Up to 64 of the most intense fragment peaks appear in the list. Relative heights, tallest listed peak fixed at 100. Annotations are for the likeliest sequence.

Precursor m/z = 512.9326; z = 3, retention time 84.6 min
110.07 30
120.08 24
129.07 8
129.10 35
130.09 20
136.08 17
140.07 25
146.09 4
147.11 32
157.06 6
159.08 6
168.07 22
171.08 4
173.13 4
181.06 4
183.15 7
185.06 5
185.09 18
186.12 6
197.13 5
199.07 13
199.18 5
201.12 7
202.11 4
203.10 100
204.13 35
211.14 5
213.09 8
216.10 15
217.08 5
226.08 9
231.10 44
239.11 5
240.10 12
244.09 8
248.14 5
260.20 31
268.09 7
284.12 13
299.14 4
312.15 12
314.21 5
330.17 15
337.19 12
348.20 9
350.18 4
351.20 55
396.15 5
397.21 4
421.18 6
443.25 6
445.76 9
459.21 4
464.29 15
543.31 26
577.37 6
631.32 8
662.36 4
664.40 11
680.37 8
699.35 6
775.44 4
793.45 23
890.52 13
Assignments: 110.07 -> H immonium, 120.08 -> F immonium, 129.10 -> y1-H2O, 130.09 -> y1-NH3, 147.11 -> y1, 216.10 -> a2, 226.08 -> b2-H2O, 244.09 -> b2, 260.20 -> y2, 284.12 -> int(PAD), 348.20 -> int(PLH), 397.21 -> int(PADL), 421.18 -> int(HPAD), 445.76 -> y8²⁺, 543.31 -> y5, 631.32 -> int(PLHPAD), 662.36 -> y6-H2O, 680.37 -> y6, 775.44 -> y7-H2O, 793.45 -> y7, 890.52 -> y8
Plausible peptides:
1) NEQQFPLHPADLK (prob. 99%)
Formula: C69H105N19O21 | Calculated mass: 1535.7732 Da | Error: +1.8 ppm | Bonds covered: 7 of 12 | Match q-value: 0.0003 | From protein: Tyrosine--tRNA ligase (yars-1, G5ED95) | Location: 671-683 | Observed mass: 1535.776 Da
Probable co-eluting peptide: TEESLIFGK (2+, m/z 512.27): 204.13 -> y2, 231.10 -> b2, 351.20 -> y3, 464.29 -> y4, 577.37 -> y5, 664.40 -> y6

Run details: Species listed for the study: Caenorhabditis elegans and Homo sapiens. Enzymatic digestion was performed using trypsin. MS/MS on Q Exactive HF, fragmentation by HCD.